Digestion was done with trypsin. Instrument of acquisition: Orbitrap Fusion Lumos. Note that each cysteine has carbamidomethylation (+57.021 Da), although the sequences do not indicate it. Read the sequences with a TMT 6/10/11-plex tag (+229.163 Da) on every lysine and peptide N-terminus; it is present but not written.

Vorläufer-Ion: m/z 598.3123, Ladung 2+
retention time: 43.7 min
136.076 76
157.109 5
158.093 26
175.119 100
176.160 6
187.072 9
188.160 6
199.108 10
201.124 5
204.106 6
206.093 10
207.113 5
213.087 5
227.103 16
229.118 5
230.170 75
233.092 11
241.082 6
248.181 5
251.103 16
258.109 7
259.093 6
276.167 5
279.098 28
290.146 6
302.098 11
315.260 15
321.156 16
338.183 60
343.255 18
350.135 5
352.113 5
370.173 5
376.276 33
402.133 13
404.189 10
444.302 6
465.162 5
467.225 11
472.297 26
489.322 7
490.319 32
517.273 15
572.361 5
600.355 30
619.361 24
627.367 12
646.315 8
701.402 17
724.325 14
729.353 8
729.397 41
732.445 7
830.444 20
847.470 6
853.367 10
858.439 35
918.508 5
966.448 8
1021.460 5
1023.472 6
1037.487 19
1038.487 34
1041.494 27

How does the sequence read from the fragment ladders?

The precursor at m/z 598.3123 with charge 2+ has a neutral mass of 1194.610 Da.

The y series is read from the C-terminus and starts from water plus a proton (19.018):
y1 175.119: +156.101 = R
y2 338.183: +163.064 = Y
y3 467.225: +129.042 = E
y5 724.325: +257.100 = a gap that could be A + W, or C(+57.02) + P, or E + Q
y6 853.367: +129.042 = E
From the end of the y ladder to the whole peptide (MH+): 342.25 = L/I with the terminal +229.16

Reading from the N-terminal end, the b series starts at a proton (1.007):
b1 343.255: +342.248 = L/I with the terminal +229.16
b2 472.297: +129.042 = E
b3 600.355: +128.058 = Q
b4 729.397: +129.042 = E
b5 858.439: +129.042 = E
Subtracting water and the last b ion from MH+: 319.17 = a gap that could be R + Y

Spectrum assigned to LEQEEYR (calc. 1194.608 Da). These steps cannot tell L from I.

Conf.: high, 99%
Peaks accounted for: 136.076 -> immonium Y | 157.109 -> y(1)-H2O | 158.093 -> y(1)-NH3 | 175.119 -> y(1) | 230.170 -> whole tag | 241.082 -> internal EE-H2O | 258.109 -> internal EQ | 259.093 -> internal EE | 315.260 -> a(1) | 321.156 -> y(2)-NH3 | 338.183 -> y(2) | 343.255 -> b(1) | 444.302 -> a(2) | 467.225 -> y(3) | 472.297 -> b(2) | 572.361 -> a(3) | 600.355 -> b(3) | 701.402 -> a(4) | 724.325 -> y(5) | 729.397 -> b(4) | 830.444 -> a(5) | 853.367 -> y(6) | 858.439 -> b(5)